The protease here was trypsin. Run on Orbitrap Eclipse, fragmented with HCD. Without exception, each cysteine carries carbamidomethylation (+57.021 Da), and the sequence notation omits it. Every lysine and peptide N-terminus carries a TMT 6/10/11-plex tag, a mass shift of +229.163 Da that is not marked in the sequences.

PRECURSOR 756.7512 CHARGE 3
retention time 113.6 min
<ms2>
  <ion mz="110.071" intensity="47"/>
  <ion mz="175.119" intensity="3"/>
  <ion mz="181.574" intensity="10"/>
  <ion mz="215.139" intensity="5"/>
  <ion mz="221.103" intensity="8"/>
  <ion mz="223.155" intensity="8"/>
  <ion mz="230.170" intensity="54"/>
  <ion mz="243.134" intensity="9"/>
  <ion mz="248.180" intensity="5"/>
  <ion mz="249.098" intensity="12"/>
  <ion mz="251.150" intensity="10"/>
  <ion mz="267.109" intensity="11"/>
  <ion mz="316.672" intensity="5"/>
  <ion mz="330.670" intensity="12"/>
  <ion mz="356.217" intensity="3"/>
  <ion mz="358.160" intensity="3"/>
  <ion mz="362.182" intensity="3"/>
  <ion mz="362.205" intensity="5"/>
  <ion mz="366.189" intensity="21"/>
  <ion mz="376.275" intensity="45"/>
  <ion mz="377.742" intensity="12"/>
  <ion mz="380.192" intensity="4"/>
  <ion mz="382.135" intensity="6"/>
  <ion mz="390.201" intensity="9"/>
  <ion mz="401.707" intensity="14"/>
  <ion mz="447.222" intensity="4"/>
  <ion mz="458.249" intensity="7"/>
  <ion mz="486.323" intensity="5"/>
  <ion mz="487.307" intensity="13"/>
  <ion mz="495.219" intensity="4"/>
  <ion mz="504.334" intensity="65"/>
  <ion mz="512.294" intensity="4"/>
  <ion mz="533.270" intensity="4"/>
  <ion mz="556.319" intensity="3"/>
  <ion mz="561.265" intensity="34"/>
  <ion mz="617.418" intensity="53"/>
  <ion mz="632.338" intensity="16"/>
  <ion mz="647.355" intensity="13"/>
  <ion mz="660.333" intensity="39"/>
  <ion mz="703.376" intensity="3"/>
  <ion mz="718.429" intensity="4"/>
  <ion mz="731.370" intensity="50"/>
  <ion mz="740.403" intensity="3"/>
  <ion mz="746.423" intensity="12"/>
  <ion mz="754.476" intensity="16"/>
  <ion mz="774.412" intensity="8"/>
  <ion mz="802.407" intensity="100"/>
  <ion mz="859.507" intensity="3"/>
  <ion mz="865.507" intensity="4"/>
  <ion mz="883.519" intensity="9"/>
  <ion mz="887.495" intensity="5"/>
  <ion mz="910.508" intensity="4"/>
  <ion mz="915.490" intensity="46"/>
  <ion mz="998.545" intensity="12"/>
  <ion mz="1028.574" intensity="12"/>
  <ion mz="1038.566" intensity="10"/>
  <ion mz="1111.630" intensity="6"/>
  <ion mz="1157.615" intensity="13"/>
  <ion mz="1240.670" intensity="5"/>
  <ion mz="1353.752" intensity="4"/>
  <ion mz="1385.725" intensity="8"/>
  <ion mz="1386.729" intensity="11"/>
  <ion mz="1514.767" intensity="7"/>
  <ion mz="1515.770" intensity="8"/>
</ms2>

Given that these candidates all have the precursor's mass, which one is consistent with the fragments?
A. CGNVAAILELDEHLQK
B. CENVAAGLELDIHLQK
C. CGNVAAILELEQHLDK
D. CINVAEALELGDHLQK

Select A (CGNVAAILELDEHLQK). Totals of matched b and y ions: 22 for A, 7 for B, 15 for C and 7 for D.

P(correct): 0.99
Annotation: immonium H = 110.071 | internal LE-CO = 215.139 | internal HL-CO = 223.155 | cleaved tag = 230.170 | internal LE = 243.134 | internal EH-H2O = 249.098 | internal HL = 251.150 | internal EH = 267.109 | internal ILE = 356.217 | internal ELD = 358.160 | internal EHL-H2O = 362.182 | a1 = 362.205 | y1 = 376.275 | y4^2+ = 377.742 | internal EHL = 380.192 | internal DEH = 382.135 | b1 = 390.201 | b2 = 447.222 | y2-H2O = 486.323 | y2-NH3 = 487.307 | internal LDEH = 495.219 | y2 = 504.334 | a3 = 533.270 | y7^2+ = 556.319 | b3 = 561.265 | y3 = 617.418 | a4 = 632.338 | b4 = 660.333 | a5 = 703.376 | b5 = 731.370 | y4 = 754.476 | a6 = 774.412 | b6 = 802.407 | y5-H2O = 865.507 | y5 = 883.519 | a7 = 887.495 | b7 = 915.490 | y6 = 998.545 | b8 = 1028.574 | y7 = 1111.630 | b9 = 1157.615 | y8 = 1240.670 | y9 = 1353.752 | b11 = 1385.725 | b11 isotope = 1386.729 | b12 = 1514.767 | b12 isotope = 1515.770
Probably co-isolated: TTTNVLGDSLGAGIVEHLSR/3 at m/z 757.09, with y1 = 175.119 | y4 = 512.294 | b4 = 647.355 | y6 = 740.403 | b5 = 746.423 | b6 = 859.507 | y8 = 910.508 | y10 = 1038.566